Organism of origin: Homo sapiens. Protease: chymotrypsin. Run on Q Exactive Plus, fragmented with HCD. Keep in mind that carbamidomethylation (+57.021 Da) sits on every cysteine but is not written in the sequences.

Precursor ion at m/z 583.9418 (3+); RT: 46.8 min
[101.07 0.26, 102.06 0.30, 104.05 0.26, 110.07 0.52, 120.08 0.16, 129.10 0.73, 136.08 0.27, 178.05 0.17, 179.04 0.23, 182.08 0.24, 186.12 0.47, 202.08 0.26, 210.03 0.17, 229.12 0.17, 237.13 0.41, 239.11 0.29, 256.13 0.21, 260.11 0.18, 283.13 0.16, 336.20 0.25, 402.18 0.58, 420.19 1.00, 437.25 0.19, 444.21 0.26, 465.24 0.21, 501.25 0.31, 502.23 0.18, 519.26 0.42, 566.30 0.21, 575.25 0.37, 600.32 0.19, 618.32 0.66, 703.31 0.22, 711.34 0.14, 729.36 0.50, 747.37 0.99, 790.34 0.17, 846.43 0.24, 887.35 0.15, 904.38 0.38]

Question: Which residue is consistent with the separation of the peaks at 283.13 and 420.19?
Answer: The distance between the peaks is 137.06, which fits the residue mass of histidine (H), 137.06.

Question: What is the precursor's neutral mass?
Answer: M = (m/z − 1.00728) × 3 = 1748.804 Da.

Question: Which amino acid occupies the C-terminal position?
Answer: Residue: tyrosine (Y).

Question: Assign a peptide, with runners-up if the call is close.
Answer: {"GKEEMQSNVEVVHTY": 0.99}

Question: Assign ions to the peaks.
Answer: y3+ = 420.19 | y6+ = 747.37 | y5+ = 618.32 | y3-H2O+ = 402.18 | imm(H) = 110.07 | y6-H2O+ = 729.36 | b2+ = 186.12 | y4+ = 519.26 | internal VH = 237.13 | b8+ = 904.38 | b5+ = 575.25 | y4-H2O+ = 501.25 | imm(E) = 102.06 | internal HT = 239.11 | imm(Y) = 136.08 | imm(Q) = 101.07 | internal SN = 202.08 | b4+ = 444.21 | imm(M) = 104.05 | internal VVH = 336.20 | y7+ = 846.43 | y1+ = 182.08 | b6+ = 703.31 | internal EVVH = 465.24 | y5-H2O+ = 600.32 | internal VVHT = 437.25 | b9++ = 502.23 | internal MQ = 260.11 | b7+ = 790.34 | internal VE = 229.12 | y2+ = 283.13 | b8-NH3+ = 887.35

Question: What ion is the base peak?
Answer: m/z: 420.19 | Ion: y3+ | Description: the last 3 residues (HTY), charge 1+

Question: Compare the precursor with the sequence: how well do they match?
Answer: From the calculated m/z, 583.9419, an error of -0.2 ppm follows.